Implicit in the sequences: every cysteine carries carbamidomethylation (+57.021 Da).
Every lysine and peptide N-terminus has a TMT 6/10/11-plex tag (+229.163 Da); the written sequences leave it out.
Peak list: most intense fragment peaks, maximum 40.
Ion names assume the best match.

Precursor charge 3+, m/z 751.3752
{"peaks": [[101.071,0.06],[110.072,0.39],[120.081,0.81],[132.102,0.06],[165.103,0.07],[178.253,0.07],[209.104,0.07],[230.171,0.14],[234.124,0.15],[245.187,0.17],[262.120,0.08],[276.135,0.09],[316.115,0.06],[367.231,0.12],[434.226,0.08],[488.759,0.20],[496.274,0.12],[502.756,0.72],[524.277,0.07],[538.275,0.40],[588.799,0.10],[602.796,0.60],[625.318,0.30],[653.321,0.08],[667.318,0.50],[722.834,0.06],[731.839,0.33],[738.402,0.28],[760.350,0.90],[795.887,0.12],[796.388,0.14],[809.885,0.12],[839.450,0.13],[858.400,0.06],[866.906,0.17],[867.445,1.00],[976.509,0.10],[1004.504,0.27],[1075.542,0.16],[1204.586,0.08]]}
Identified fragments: {"101.07": "immonium Q", "110.07": "immonium H", "120.08": "immonium F", "132.10": "y1", "209.10": "int. HA", "230.17": "whole tag", "234.12": "int. NF-CO", "245.19": "y2", "262.12": "int. NF", "276.14": "int. FQ", "316.12": "int. EEG", "367.23": "b1", "434.23": "b5++", "496.27": "b2", "502.76": "b6++", "538.28": "b7++", "602.80": "b8++", "625.32": "b3", "667.32": "b9++", "722.83": "b10-H2O++", "731.84": "b10++", "738.40": "b4", "760.35": "b11++", "809.89": "b12++", "839.45": "a5", "858.40": "b13-NH3++", "866.91": "b13++", "867.45": "b5", "976.51": "a6", "1004.50": "b6", "1075.54": "b7", "1204.59": "b8"}
Plausible peptides:
* HEELEHAEEEGVNFQLL: 99%
Calculated mass: 2251.0960 Da
Error: +3.5 ppm
Share of listed intensity explained: 91%
Bond coverage: 15 of 16
Taxon: Desulfitobacterium hafniense
Specificity: one end was not made by the enzyme
Order not shown by the fragments: F14-Q15

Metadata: The sample material stems from Desulfitobacterium hafniense DCB-2. The digestion used trypsin. The fragmentation method was HCD, and the measurements were made on Orbitrap Fusion Lumos.